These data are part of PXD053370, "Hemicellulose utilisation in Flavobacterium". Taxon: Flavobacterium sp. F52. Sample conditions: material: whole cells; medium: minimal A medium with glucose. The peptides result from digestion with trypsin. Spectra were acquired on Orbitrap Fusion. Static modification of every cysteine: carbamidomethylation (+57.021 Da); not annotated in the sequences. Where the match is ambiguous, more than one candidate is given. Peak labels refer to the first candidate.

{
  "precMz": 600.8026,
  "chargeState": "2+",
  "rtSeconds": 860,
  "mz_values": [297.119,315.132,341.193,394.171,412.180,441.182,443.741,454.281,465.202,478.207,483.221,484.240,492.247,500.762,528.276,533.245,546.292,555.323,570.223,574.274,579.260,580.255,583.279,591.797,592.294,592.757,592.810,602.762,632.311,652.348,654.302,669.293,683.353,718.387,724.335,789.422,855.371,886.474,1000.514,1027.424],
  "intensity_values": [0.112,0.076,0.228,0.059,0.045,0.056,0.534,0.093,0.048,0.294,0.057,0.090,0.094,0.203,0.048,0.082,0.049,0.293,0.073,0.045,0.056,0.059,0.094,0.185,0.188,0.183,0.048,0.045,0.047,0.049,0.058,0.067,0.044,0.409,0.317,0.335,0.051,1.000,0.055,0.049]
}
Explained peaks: y3 (341.193), y4 (454.281), y5 (555.323), y6 (718.387), y7 (789.422), y8 (886.474), y8^2 (443.741), y9 (1000.514), y9^2 (500.762), b3 (315.132), b4 (412.180), b5 (483.221), y9-NH3^2 (492.247), b3-H2O (297.119), b4-H2O (394.171), b5-H2O (465.202), parent-H2O^2 (591.797), parent-NH3^2 (592.294), internal PAYTI (546.292), internal PAYTIH (683.353)
Candidates:
1. EANPAYTIHGK [75%]
2. EANPAYTLHGK [25%]
These differ only by I and L, which have the same mass.
Measured neutral mass: 1199.591 Da